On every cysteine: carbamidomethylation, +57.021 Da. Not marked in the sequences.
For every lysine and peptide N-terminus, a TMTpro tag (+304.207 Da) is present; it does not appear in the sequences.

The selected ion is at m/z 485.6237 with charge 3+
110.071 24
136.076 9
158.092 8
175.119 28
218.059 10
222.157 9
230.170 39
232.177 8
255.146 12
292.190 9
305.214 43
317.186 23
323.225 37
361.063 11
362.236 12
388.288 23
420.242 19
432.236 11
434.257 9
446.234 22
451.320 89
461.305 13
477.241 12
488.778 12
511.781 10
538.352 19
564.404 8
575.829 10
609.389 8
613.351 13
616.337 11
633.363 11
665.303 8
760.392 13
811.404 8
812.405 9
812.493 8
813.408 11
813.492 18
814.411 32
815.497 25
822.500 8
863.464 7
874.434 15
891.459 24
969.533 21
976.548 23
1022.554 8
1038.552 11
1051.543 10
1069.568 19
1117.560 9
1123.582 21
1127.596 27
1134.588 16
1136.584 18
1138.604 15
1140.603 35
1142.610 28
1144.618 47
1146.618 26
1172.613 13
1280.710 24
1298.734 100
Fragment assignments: 451.320 -> y1; 564.404 -> y2; 822.500 -> y5; 633.363 -> b3; 317.186 -> b3++; 891.459 -> b6; 446.234 -> b6++; 616.337 -> b3-NH3; 760.392 -> b5-NH3; 874.434 -> b6-NH3; 863.464 -> a6; 305.214 -> whole tag
Peptide candidates: {"RGDSGNIK": 0.90}
Elemental formula: C49[13C]14H109N15[15N]4O19
Mass error: -0.4 ppm
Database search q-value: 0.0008
Protein: Serine/Arginine-related protein 53 (Rsrc1, Q9DBU6)
Position in protein: 164-171
Protein's organism: Mus musculus
Measured neutral mass: 1453.849 Da

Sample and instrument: In terms of species, the sample is from Mus musculus. Recorded for this sample: material: chondrocytes; extract: total protein (unenriched); fraction: 05. Digestion of the proteins employed trypsin. What were the spectra measured on? Orbitrap Fusion Lumos.